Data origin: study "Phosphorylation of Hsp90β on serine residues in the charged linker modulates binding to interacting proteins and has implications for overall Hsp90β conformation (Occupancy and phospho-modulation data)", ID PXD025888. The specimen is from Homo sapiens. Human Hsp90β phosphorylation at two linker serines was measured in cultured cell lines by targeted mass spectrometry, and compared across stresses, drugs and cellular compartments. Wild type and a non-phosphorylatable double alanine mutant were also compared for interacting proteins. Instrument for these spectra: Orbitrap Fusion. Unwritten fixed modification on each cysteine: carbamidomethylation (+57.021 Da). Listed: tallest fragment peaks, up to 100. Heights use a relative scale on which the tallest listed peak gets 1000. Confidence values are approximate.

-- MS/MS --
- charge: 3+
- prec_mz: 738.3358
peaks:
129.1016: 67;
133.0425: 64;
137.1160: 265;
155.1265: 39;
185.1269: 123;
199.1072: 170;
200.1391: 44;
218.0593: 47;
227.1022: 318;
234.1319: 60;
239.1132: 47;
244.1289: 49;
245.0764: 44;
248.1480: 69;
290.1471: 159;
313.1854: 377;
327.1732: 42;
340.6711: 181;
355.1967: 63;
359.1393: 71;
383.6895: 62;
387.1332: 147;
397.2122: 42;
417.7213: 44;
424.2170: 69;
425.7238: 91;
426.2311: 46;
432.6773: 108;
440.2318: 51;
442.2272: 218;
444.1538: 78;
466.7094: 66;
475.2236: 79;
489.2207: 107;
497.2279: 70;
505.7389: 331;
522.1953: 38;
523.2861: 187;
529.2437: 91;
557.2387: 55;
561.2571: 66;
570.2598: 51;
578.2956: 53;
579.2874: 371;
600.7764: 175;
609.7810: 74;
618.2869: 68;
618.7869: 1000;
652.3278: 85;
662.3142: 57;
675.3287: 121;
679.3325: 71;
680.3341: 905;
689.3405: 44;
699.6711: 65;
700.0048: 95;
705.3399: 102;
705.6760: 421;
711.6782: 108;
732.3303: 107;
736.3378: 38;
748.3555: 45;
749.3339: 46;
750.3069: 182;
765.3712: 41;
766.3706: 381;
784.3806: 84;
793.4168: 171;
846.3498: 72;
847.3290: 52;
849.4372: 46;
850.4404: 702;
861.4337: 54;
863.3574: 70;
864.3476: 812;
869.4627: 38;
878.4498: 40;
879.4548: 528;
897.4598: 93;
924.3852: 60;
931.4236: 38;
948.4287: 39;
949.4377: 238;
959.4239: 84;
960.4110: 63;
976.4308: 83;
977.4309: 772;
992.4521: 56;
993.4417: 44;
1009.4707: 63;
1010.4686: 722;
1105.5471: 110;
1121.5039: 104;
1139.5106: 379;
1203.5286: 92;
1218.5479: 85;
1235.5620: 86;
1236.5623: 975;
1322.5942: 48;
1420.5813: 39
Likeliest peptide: STR(+10)S(ph)VENLPECGITHEQR(+10) [probable, 90%]
Mods: a heavy SILAC label on R3, phosphorylation on S4 and a heavy SILAC label on R18; Formula: C73[13C]12H142N21[15N]8O35PS; Matched intensity: 81%; Organism: Homo sapiens; Measured neutral mass: 2211.986 Da
Fragment matches:
185.1269 → y1
313.1854 → y2
442.2272 → y3
579.2874 → y4
290.1471 → y4²⁺
680.3341 → y5
340.6711 → y5²⁺
793.4168 → y6
397.2122 → y6²⁺
850.4404 → y7
425.7238 → y7²⁺
1010.4686 → y8
505.7389 → y8²⁺
1139.5106 → y9
570.2598 → y9²⁺
1236.5623 → y10
618.7869 → y10²⁺
675.3287 → y11²⁺
355.1967 → b3
522.1953 → b4
750.3069 → b6
864.3476 → b7
432.6773 → b7²⁺
977.4309 → b8
489.2207 → b8²⁺
1203.5286 → b10
1420.5813 → b12
992.4521 → y8-H2O
993.4417 → y8-NH3
497.2279 → y8-NH3²⁺
1121.5039 → y9-H2O
1218.5479 → y10-H2O
609.7810 → y10-H2O²⁺
424.2170 → b4-H3PO4
523.2861 → b5-H3PO4
652.3278 → b6-H3PO4
766.3706 → b7-H3PO4
847.3290 → b7-NH3
383.6895 → b7-H3PO4²⁺
879.4548 → b8-H3PO4
959.4239 → b8-H2O
960.4110 → b8-NH3
440.2318 → b8-H3PO4²⁺
1105.5471 → b10-H3PO4
1322.5942 → b12-H3PO4
949.4377 → a8
705.6760 → p-H3PO4³⁺
199.1072 → PE-CO internal
218.0593 → CG internal
227.1022 → PE internal
239.1132 → TH internal
387.1332 → PEC internal
444.1538 → PECG internal
557.2387 → PECGI internal
133.0425 → C(cam) immonium
426.2311 → y7²⁺ M+1